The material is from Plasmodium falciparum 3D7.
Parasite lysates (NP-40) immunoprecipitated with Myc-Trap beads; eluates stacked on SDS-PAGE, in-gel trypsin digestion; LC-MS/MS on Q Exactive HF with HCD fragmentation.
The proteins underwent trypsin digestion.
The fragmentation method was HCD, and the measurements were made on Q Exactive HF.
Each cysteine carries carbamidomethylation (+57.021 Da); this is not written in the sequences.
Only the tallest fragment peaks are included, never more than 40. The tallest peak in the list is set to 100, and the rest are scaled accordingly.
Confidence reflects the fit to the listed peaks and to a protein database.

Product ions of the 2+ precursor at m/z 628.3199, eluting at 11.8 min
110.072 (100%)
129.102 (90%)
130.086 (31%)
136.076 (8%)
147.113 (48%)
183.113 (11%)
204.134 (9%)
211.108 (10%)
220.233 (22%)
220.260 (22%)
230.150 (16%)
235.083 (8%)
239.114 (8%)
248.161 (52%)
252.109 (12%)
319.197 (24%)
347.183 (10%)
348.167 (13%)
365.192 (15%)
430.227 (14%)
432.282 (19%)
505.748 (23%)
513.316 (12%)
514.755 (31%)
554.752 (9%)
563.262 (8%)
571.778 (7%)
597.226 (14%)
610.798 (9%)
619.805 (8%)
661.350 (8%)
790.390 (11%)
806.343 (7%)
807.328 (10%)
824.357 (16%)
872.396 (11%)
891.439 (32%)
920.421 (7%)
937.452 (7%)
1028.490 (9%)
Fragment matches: imm. H (110.072); y(1)-H2O (129.102); y(1)-NH3 (130.086); y(1) (147.113); b(2)-NH3 (211.108); y(2)-H2O (230.150); internal-HT (239.114); y(2) (248.161); internal-NH (252.109); y(3) (319.197); b(3)-H2O (347.183); b(3)-NH3 (348.167); b(3) (365.192); y(4) (432.282); y(9)-H2O++ (505.748); y(9)++ (514.755); y(10)-NH3++ (563.262); y(10)++ (571.778); precursor-NH3++ (619.805); y(6) (661.350); y(7) (790.390); b(7)-H2O (806.343); b(7)-NH3 (807.328); b(7) (824.357); y(8) (891.439); b(8)-NH3 (920.421); b(8) (937.452); y(9) (1028.490)
Candidate: LNHTENDLATK, probability 0.99
Modifications: none
Calculated mass: 1254.6204 Da
Precursor mass error: +3.8 ppm
Intensity explained: 81%
Taxon: Plasmodium falciparum
Measured neutral mass: 1254.625 Da